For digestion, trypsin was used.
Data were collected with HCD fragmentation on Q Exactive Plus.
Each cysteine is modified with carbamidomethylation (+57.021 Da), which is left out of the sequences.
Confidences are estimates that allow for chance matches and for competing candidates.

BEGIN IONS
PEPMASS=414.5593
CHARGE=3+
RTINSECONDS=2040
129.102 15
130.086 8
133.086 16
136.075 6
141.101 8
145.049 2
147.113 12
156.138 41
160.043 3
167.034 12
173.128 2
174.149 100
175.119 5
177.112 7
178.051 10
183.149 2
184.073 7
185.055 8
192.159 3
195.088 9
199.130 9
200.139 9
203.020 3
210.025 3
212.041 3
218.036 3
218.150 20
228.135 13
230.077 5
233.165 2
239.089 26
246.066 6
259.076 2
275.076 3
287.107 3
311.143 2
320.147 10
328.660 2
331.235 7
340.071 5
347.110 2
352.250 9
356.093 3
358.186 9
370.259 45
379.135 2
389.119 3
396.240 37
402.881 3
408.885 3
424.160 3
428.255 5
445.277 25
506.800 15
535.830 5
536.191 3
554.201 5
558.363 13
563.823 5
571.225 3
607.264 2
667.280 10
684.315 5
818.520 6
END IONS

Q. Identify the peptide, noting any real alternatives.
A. DNGHFIINLAK
Posterior probability: 99%

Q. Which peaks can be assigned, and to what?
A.
129.102  y1-H2O
130.086  y1-NH3
147.113  y1
200.139  y2-H2O
218.150  y2
230.077  b2
331.235  y3
408.885  p-NH3+++
424.160  b4
428.255  y4-NH3
445.277  y4
506.800  y9++
554.201  b5-NH3
558.363  y5
563.823  y10++
571.225  b5
667.280  b6-NH3
684.315  b6
818.520  y7